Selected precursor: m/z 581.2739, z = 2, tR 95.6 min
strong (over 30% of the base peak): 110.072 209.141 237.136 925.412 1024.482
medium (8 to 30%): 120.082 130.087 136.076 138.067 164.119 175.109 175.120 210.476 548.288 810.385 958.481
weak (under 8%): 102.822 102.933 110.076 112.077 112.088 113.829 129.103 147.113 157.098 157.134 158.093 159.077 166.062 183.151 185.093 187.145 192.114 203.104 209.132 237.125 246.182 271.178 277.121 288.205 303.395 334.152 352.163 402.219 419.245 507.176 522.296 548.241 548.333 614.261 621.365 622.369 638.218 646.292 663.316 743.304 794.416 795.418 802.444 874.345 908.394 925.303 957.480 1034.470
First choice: HVDFDEMLR
Confidence: 99%
Modified residues: none
Calculated mass: 1160.5284 Da
Mass error: +4.1 ppm
Explained intensity: 73%
Backbone bonds with an ion: 8 of 8
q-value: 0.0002
Neutral mass: 1160.533 Da
Fragment matches:
| m/z | ion |
|---|---|
| 110.072 | Imm-H |
| 112.088 | Imm-R-NH3 |
| 120.082 | Imm-F |
| 158.093 | y1-NH3 |
| 175.120 | y1 |
| 209.141 | a2 |
| 237.136 | b2 |
| 271.178 | y2-NH3 |
| 288.205 | y2 |
| 334.152 | b3-H2O |
| 352.163 | b3 |
| 402.219 | y3-NH3 |
| 419.245 | y3 |
| 507.176 | int(DFDE) |
| 548.288 | y4 |
| 614.261 | b5 |
| 646.292 | y5-NH3 |
| 663.316 | y5 |
| 743.304 | b6 |
| 810.385 | y6 |
| 874.345 | b7 |
| 908.394 | y7-NH3 |
| 925.412 | y7 |
| 1024.482 | y8 |

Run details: Origin (species): Drosophila melanogaster. Proteins were proteolysed with trypsin. Frag. method: HCD.